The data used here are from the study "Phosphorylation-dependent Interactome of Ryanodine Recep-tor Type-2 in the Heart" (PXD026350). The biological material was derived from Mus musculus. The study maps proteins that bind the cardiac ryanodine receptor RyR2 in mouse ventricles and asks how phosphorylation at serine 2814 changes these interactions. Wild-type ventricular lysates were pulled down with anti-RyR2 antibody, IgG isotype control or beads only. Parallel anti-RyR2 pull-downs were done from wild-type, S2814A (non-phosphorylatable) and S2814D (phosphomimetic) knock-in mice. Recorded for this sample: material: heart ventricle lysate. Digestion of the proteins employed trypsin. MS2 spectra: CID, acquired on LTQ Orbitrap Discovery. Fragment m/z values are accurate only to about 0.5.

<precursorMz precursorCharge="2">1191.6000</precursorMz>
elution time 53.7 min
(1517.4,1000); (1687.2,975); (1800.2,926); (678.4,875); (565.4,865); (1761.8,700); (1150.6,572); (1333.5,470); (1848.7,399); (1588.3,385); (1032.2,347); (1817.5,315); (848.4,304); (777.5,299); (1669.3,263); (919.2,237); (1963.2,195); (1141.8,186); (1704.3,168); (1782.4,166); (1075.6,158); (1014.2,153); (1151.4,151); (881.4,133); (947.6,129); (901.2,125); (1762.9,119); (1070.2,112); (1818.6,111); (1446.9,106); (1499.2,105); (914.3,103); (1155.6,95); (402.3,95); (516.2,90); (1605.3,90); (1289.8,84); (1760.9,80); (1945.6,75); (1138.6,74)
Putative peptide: (+57.02)-QGQYSPM(+15.99)AIEEQVAVIYAGVR - about even, 50%
Peak assignments: 678.4 = y6; 565.4 = y5; 1761.8 = y16; 1333.5 = y12; 1848.7 = y17; 1032.2 = b9-NH3; 848.4 = y8; 777.5 = y7; 919.2 = b8-NH3; 1075.6 = y10; 881.4 = y16(2+); 947.6 = y9; 1762.9 = y16 iso1; 1446.9 = y13; 402.3 = y4; 516.2 = b4-H2O